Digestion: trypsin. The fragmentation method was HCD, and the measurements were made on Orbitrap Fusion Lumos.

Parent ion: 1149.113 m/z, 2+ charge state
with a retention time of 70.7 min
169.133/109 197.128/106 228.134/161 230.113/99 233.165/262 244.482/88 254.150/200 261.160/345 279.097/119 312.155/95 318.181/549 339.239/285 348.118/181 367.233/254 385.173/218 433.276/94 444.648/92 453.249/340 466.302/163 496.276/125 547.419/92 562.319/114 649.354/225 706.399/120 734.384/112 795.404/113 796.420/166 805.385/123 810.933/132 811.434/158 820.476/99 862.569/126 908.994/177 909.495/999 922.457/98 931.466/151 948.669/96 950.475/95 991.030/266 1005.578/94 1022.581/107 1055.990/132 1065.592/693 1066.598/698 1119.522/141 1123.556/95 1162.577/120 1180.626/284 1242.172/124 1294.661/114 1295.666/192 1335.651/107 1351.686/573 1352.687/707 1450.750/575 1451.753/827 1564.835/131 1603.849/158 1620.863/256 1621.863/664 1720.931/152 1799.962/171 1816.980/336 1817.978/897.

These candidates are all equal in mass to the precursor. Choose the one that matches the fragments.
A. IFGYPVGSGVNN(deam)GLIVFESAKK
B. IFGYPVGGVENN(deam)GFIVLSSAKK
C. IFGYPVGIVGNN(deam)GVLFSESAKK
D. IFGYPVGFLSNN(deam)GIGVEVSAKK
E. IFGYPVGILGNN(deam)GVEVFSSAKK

Answer C: IFGYPVGIVGNN(deam)GVLFSESAKK. Per candidate, the matched b and y ions number 9 for A, 8 for B, 17 for C, 8 for D and 9 for E.

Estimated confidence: 99%
Peak assignments:
y4 433.28
y5 562.32
y6 649.35
y7 796.42
y8 909.50
y10 1065.59
y11 1180.63
y12 1294.66
y13 1351.69
y14 1450.75
y16 1620.86
y16^2 810.93
y18 1816.98
y18^2 908.99
b2 261.16
b3 318.18
b7 734.38
y18-NH3 1799.96
a2 233.17
PV-CO internal 169.13
PV internal 197.13
PVG internal 254.15
PVGI internal 367.23
PVGIV internal 466.30
y16^2 M+1 811.43
y10 M+1 1066.60
y13 M+1 1352.69
y14 M+1 1451.75